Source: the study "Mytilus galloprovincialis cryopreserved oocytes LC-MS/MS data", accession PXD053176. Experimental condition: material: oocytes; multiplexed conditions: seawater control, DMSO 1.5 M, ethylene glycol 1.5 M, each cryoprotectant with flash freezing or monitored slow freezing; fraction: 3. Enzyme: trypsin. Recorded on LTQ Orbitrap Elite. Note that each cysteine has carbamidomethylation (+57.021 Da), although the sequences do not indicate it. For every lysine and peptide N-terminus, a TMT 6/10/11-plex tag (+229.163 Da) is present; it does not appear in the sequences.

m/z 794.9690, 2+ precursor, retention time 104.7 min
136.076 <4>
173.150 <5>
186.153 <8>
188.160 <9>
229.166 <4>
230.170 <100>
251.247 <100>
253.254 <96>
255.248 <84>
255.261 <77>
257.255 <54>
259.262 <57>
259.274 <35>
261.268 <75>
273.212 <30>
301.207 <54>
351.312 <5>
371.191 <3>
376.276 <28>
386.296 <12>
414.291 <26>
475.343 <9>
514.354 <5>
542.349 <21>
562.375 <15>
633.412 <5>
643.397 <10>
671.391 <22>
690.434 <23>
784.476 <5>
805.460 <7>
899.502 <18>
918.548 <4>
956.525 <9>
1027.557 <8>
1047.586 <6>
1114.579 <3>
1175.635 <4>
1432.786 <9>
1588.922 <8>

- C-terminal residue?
  Lysine (K)

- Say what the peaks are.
  y_1: 376.276
y_2: 475.343
y_3: 562.375
y_4: 633.412
y_5: 690.434
y_6: 805.460
y_7: 918.548
y_8: 1047.586
y_9: 1175.635
b_1: 301.207
b_2: 414.291
b_3: 542.349
b_4: 671.391
b_5: 784.476
b_6: 899.502
b_7: 956.525
b_8: 1027.557
a_1: 273.212
a_2: 386.296
a_3: 514.354
a_4: 643.397
parent: 1588.922
int(IQE): 371.191
whole tag: 230.170

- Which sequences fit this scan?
  AIQELDGASVK
ID confidence: 99%

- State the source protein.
  RNA-binding protein 4 (MGAL_10B084481, A0A8B6FIE8), residues 56 to 66.

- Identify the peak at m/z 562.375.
  The ion observed at m/z 562.375 is y_3. It represents the last 3 residues (SVK), charge 1+.